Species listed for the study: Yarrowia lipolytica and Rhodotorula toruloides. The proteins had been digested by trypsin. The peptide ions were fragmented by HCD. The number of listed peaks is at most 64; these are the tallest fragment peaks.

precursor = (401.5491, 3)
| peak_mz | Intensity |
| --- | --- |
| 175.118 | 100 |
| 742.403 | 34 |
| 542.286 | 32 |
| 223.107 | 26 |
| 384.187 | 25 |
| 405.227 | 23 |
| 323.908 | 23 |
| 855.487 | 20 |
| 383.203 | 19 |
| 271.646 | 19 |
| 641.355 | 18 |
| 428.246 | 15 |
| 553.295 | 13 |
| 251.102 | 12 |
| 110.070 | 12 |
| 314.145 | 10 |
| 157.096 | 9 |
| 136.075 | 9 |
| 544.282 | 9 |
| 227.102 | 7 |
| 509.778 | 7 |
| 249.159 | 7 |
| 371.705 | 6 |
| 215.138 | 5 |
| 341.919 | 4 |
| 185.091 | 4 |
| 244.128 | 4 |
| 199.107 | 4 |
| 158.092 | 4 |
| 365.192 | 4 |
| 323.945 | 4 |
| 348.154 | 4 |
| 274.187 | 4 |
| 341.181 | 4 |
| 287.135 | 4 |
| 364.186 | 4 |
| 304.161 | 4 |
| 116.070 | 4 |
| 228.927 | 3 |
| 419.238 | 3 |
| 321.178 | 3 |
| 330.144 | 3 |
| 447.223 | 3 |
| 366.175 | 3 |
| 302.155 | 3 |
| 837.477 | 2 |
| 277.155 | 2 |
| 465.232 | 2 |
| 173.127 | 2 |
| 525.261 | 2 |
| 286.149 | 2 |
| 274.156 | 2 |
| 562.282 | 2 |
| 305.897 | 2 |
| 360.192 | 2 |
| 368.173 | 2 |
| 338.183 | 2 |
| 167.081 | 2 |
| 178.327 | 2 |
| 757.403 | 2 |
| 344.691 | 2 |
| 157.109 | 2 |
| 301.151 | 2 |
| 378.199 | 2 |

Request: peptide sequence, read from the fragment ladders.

Precursor: m/z 401.5491; charge: 3+; neutral mass: 1201.625 Da.

y ladder as read from the C-terminus, with water plus a proton (19.018) as the base:
y1 175.118: +156.100 = R
y2 274.187: +99.069 = V
y3 405.227: +131.040 = M
y4 542.286: +137.059 = H
y5 641.355: +99.069 = V
y6 742.403: +101.048 = T
y7 855.487: +113.084 = L/I
Subtracting the last y ion from MH+: 347.15 = residues not identified by this step

b ions, from the N-terminus, starting at a proton (1.007):
b2 185.091: +184.084 = possibly P + S
b3 348.154: +163.063 = Y
b5 562.282: +214.128 = possibly L/I + T

These steps get as far as [184.084]YLTVHMVR, leaving the gaps open. Read L as L or I.

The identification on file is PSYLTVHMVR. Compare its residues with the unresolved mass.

Gap 184.084 -> PS (184.085)
The whole peptide comes to 1201.628 Da, against 1201.625 measured.

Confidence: 99%
Assignments: {"175.118": "y1", "274.187": "y2", "405.227": "y3", "542.286": "y4", "271.646": "y4²⁺", "641.355": "y5", "321.178": "y5²⁺", "742.403": "y6", "371.705": "y6²⁺", "855.487": "y7", "428.246": "y7²⁺", "509.778": "y8²⁺", "553.295": "y9²⁺", "185.091": "b2", "348.154": "b3", "562.282": "b5", "465.232": "b8²⁺", "157.109": "y1-H2O", "158.092": "y1-NH3", "525.261": "y4-NH3", "837.477": "y7-H2O", "419.238": "y7-H2O²⁺", "167.081": "b2-H2O", "330.144": "b3-H2O", "157.096": "a2", "215.138": "int. LT", "223.107": "int. SY-CO", "249.159": "int. YL-CO", "251.102": "int. SY", "277.155": "int. YL", "338.183": "int. TVH", "360.192": "int. YLT-H2O", "364.186": "int. SYL", "368.173": "int. VHM", "378.199": "int. YLT", "110.070": "immonium H", "136.075": "immonium Y"}